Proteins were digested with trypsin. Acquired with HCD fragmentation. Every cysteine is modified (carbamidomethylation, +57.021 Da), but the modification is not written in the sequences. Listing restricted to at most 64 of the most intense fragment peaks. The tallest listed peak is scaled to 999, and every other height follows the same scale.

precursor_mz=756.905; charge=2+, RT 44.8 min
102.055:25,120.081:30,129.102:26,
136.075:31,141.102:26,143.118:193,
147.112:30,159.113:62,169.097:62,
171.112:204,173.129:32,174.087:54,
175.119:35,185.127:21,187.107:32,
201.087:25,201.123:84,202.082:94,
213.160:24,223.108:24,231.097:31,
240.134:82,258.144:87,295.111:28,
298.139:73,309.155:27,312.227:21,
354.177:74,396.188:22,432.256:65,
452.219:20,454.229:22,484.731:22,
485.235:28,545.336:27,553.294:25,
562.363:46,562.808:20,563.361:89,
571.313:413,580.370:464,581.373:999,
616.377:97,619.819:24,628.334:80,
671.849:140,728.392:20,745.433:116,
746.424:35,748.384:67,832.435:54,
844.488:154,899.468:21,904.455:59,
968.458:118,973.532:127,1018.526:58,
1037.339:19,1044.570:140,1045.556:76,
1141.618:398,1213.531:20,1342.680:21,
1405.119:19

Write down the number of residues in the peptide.
It has 14 residues.

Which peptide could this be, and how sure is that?
GLSNPAEVEALREK - 0.99

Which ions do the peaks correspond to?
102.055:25 immonium E,120.081:30 unassigned,129.102:26 y1-18,
136.075:31 unassigned,141.102:26 int PA-28,143.118:193 a2,
147.112:30 y1,159.113:62 unassigned,169.097:62 int PA,
171.112:204 b2,173.129:32 int LS-28,174.087:54 int SN-28,
175.119:35 unassigned,185.127:21 int AL,187.107:32 unassigned,
201.087:25 int AE,201.123:84 int LS,202.082:94 int SN,
213.160:24 unassigned,223.108:24 unassigned,231.097:31 unassigned,
240.134:82 b3-18,258.144:87 b3,295.111:28 unassigned,
298.139:73 int PAE,309.155:27 unassigned,312.227:21 unassigned,
354.177:74 b4-18,396.188:22 unassigned,432.256:65 y3,
452.219:20 unassigned,454.229:22 unassigned,484.731:22 unassigned,
485.235:28 unassigned,545.336:27 y4,553.294:25 unassigned,
562.363:46 unassigned,562.808:20 unassigned,563.361:89 unassigned,
571.313:413 y10(2+),580.370:464 unassigned,581.373:999 unassigned,
616.377:97 y5,619.819:24 y11-17(2+),628.334:80 y11(2+),
671.849:140 y12(2+),728.392:20 y13(2+),745.433:116 unassigned,
746.424:35 unassigned,748.384:67 precursor-17(2+),832.435:54 unassigned,
844.488:154 y7,899.468:21 unassigned,904.455:59 unassigned,
968.458:118 b10,973.532:127 y8,1018.526:58 unassigned,
1037.339:19 unassigned,1044.570:140 y9,1045.556:76 unassigned,
1141.618:398 y10,1213.531:20 unassigned,1342.680:21 unassigned,
1405.119:19 unassigned

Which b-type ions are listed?
b2, b3 and b10.